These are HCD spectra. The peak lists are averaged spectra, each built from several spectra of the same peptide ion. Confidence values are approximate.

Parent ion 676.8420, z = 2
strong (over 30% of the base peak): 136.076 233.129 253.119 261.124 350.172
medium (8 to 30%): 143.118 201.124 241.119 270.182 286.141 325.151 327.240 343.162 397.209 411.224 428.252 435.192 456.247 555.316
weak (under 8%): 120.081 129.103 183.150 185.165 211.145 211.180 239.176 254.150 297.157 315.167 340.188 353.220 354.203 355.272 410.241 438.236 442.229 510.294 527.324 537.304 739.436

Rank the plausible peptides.
GDLGLVIAC(+47.98)LPYA
Match confidence: 99%
Competing matches: n/a

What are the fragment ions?
253.119 [y2]; 350.172 [y3]; 286.141 [b3]; 343.162 [b4]; 456.247 [b5]; 555.316 [b6]; 739.436 [b8]; 325.151 [b4-H2O]; 438.236 [b5-H2O]; 537.304 [b6-H2O]; 315.167 [a4]; 428.252 [a5]; 527.324 [a6]; 183.150 [LP-CO internal]; 211.145 [LP internal]; 233.129 [PY-CO internal]; 261.124 [PY internal]; 270.182 [GLV internal]; 435.192 [VIAC(+47.98) internal]; 136.076 [immonium Y]

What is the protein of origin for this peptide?
Large ribosomal subunit protein bL35 (rpmI, P0A7Q1), residues 53 to 65.